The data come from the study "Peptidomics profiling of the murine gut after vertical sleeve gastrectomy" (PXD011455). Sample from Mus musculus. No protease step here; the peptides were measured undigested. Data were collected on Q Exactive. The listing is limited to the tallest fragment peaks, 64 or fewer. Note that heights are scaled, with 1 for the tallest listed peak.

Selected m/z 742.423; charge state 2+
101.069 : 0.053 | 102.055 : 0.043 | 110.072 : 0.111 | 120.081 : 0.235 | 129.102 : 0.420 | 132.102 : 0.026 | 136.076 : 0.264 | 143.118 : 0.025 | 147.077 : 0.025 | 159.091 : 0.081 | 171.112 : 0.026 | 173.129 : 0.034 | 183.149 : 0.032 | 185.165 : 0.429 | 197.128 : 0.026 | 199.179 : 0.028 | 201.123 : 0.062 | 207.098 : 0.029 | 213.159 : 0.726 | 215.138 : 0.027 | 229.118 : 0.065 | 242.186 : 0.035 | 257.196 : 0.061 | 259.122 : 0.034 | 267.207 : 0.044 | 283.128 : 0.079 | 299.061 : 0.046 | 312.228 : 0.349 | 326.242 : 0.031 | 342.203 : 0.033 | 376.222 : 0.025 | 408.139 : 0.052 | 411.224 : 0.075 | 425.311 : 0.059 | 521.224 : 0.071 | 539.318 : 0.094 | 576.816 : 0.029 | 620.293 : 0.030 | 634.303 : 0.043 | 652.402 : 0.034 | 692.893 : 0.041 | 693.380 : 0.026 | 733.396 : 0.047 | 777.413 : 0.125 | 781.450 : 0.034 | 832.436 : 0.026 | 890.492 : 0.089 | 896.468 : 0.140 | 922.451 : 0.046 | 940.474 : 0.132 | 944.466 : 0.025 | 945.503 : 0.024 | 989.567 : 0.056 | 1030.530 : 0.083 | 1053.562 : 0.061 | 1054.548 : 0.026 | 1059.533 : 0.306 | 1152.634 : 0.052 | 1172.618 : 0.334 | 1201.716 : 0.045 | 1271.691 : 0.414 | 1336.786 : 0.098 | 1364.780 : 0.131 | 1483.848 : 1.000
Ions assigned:
213.159	b2
185.165	a2
1271.691	y10
312.228	b3
1172.618	y9
1059.533	y8
136.076	Imm-Y
896.468	y7
1364.780	b11
1336.786	a11
539.318	y4
283.128	y2
411.224	y3
521.224	LYDE internal
257.196	KK internal
425.311	b4
408.139	YDE internal
1201.716	b10
102.055	y1-H2O
692.893	y11^2+
242.186	IK internal
652.402	y5
781.450	y6
326.242	LVL internal
832.436	b7
376.222	VLY internal
Best match: VLVLYDEIKKYT
Match confidence: 0.99
PTMs: none | Chemical formula: C71H114N14O20 | Monoisotopic mass: 1482.8334 Da | Matched intensity: 54% | Cleavages seen: 11 of 11 | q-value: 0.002